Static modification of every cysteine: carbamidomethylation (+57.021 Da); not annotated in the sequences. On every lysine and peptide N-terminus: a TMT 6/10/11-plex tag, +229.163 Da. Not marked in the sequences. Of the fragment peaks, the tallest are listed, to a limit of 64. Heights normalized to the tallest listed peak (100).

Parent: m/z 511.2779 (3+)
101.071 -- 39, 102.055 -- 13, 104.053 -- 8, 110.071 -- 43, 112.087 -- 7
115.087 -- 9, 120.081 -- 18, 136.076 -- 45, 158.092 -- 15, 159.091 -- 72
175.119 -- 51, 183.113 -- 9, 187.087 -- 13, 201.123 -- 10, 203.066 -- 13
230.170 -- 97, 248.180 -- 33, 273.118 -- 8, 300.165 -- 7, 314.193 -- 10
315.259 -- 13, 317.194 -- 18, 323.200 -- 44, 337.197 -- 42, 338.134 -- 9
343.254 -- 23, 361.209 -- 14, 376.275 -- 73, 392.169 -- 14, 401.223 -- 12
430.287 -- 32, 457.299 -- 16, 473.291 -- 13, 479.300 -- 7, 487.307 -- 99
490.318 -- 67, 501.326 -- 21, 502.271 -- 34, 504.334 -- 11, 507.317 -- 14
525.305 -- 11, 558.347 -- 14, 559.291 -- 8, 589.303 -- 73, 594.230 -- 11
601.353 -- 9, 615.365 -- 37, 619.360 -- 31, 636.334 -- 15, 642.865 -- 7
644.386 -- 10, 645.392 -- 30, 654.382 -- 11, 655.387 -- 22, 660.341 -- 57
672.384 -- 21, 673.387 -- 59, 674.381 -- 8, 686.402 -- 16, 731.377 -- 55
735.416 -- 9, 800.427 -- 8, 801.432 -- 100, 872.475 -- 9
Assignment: LSGWQAASGQAAR (0.99)
Mods: only the fixed ones
Share of listed intensity explained: 52%
Taxon: Gallus gallus
Ions assigned:
- 101.071: Imm-Q
- 112.087: Imm-R-NH3
- 158.092: y1-NH3
- 159.091: Imm-W
- 175.119: y1
- 230.170: cleaved tag
- 273.118: SGQ internal
- 300.165: y3-NH3
- 315.259: a1
- 317.194: y3
- 343.254: b1
- 430.287: b2
- 487.307: b3
- 502.271: y5
- 589.303: y6
- 645.392: a4
- 660.341: y7
- 673.387: b4
- 731.377: y8
- 801.432: b5
- 872.475: b6

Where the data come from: Source organism: Gallus gallus. The sample: strain: specific-pathogen-free chicken; material: bursa of Fabricius; fraction: 8. Enzyme used for proteolysis: trypsin. Tandem mass spectra were obtained on Q Exactive Plus by means of HCD fragmentation.